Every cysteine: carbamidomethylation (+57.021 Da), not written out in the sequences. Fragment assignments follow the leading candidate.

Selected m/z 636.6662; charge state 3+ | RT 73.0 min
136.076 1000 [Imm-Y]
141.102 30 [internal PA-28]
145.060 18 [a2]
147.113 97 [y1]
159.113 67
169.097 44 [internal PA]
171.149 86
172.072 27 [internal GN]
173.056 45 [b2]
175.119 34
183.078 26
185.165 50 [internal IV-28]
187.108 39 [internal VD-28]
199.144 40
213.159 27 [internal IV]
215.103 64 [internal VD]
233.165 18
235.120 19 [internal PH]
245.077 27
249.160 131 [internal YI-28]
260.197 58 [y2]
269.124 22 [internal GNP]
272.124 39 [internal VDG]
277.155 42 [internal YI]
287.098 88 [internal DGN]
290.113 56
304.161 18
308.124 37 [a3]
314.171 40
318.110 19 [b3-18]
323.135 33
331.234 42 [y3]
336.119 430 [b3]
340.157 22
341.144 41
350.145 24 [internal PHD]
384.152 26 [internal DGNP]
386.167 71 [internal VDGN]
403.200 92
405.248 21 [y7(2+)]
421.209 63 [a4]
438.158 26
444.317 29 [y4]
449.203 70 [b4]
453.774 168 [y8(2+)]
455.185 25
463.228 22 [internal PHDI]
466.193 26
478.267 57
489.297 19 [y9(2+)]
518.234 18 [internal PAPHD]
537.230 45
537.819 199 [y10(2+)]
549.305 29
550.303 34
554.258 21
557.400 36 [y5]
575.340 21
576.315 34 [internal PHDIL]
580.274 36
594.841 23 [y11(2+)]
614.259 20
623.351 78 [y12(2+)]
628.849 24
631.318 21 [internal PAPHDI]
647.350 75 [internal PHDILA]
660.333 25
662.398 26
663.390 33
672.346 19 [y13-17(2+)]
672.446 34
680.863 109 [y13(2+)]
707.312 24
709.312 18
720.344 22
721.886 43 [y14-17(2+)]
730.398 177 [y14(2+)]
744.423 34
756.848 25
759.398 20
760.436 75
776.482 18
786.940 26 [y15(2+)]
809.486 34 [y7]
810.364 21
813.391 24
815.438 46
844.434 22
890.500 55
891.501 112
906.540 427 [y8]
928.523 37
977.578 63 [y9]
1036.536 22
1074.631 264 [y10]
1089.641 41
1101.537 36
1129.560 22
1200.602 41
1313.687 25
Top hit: GDYIVDGNPAPHDILAIK (almost certain, 99%)
Modifications: none
Molecular formula: C86H134N22O27
Monoisotopic mass: 1906.9789 Da
Mass error: -1.1 ppm
Share of listed intensity explained: 71%
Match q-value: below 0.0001
Neutral mass: 1906.977 Da

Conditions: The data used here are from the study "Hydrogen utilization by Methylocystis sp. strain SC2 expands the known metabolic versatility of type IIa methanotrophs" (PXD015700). Sample source (organism): Methylocystis hydrogenophila. Recorded for this sample: strain: SC2; material: cells. Digestion of the proteins employed trypsin. Which instrument? Q Exactive.